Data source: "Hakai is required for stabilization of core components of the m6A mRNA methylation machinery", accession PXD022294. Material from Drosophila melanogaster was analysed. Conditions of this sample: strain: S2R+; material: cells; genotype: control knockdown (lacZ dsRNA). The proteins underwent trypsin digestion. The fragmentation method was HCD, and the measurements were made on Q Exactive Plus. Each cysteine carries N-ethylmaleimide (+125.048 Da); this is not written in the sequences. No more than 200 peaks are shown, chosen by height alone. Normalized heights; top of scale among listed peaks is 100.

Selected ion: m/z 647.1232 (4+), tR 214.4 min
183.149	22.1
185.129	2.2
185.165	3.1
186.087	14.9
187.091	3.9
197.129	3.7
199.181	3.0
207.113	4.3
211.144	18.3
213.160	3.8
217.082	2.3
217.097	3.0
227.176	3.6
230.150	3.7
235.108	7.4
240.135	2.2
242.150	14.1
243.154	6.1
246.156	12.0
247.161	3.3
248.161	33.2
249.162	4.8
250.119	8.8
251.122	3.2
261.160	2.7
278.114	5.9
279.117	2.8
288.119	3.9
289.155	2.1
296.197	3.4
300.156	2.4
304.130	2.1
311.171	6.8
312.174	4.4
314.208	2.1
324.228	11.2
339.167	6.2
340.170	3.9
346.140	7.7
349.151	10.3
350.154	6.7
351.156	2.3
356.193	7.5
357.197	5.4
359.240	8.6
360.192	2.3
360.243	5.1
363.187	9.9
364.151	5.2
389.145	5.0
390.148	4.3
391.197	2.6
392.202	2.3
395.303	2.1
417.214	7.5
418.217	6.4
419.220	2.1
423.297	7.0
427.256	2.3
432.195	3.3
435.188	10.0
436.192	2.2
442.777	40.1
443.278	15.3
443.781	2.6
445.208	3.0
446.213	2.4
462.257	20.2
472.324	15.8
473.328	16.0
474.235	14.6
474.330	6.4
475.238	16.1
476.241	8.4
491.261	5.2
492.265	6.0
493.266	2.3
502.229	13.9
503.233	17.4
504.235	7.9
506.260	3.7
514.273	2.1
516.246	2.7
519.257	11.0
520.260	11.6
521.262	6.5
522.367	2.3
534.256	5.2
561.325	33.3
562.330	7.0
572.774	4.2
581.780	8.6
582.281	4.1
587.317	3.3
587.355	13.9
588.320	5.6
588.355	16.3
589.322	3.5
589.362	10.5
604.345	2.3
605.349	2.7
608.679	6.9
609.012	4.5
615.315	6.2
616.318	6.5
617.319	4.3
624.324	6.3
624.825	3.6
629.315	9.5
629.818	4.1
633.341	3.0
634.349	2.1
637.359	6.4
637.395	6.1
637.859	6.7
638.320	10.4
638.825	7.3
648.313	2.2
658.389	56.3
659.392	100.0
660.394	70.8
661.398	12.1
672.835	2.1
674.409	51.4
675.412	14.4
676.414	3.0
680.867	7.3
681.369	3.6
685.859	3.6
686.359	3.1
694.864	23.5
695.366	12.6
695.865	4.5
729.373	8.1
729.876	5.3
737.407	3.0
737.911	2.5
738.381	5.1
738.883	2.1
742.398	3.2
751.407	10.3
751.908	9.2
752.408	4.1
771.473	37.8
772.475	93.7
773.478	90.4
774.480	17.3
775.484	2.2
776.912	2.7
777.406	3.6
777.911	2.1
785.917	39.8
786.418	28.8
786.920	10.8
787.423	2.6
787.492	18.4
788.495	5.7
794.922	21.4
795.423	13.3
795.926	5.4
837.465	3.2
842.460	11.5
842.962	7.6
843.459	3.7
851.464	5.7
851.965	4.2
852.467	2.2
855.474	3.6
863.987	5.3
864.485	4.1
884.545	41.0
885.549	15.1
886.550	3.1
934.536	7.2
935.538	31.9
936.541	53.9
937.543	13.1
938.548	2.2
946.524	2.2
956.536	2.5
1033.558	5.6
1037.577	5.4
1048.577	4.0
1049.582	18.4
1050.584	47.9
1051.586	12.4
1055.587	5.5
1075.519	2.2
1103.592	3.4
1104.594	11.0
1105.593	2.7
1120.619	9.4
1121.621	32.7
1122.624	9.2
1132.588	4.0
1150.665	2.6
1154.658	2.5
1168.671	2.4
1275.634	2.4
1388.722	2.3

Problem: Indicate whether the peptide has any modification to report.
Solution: Modifications to report: none.

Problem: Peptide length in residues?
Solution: Peptide length = 23 residues.

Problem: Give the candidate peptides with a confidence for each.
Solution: FSEAVEKFHSILISIPLLVVDTK 0.99

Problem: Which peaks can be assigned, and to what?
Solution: 207.11 = a2, 217.10 = b2-18, 230.15 = y2-18, 235.11 = b2, 248.16 = y2, 249.16 = y2 13C, 288.12 = SEA internal, 296.20 = SIL-18 internal, 300.16 = EAV internal, 314.21 = SIL internal, 324.23 = IPL internal, 346.14 = b3-18, 363.19 = y3, 364.15 = b3, 423.30 = PLLV internal, 427.26 = LVVD internal, 435.19 = b4, 436.19 = b4 13C, 442.78 = y8^2, 443.28 = y8^2 13C, 443.78 = y8^2 13C2, 462.26 = y4, 506.26 = a5, 516.25 = b5-18, 522.37 = PLLVV internal, 534.26 = b5, 561.33 = y5, 562.33 = y5 13C, 572.77 = b10-18^2, 581.78 = b10^2, 582.28 = b10^2 13C, 629.32 = b11-18^2, 629.82 = b11-18^2 13C, 637.40 = PLLVVD internal, 638.32 = b11^2, 638.83 = b11^2 13C, 674.41 = y6, 675.41 = y6 13C, 676.41 = y6 13C2, 685.86 = b12-18^2, 686.36 = b12-18^2 13C, 694.86 = b12^2, 695.37 = b12^2 13C, 695.87 = b12^2 13C2, 742.40 = b13-18^2, 751.41 = b13^2, 751.91 = b13^2 13C, 752.41 = b13^2 13C2, 785.92 = b14-18^2, 786.42 = b14-18^2 13C, 786.92 = b14-18^2 13C2, 787.42 = b14-18^2 13C3, 787.49 = y7, 788.50 = y7 13C, 794.92 = b14^2, 795.42 = b14^2 13C, 795.93 = b14^2 13C2, 842.46 = b15-18^2, 842.96 = b15-18^2 13C, 843.46 = b15-18^2 13C2, 851.46 = b15^2, 851.97 = b15^2 13C, 852.47 = b15^2 13C2, 884.55 = y8, 885.55 = y8 13C, 886.55 = y8 13C2, 956.54 = b17^2, 1075.52 = b9, 1275.63 = b11, 1388.72 = b12

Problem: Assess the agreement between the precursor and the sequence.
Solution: m/z calculated: 647.1202. Resulting error: +4.7 ppm.

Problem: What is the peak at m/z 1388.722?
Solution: That's b12 at m/z 1388.722, in other words the first 12 residues (FSEAVEKFHSIL), charge 1+.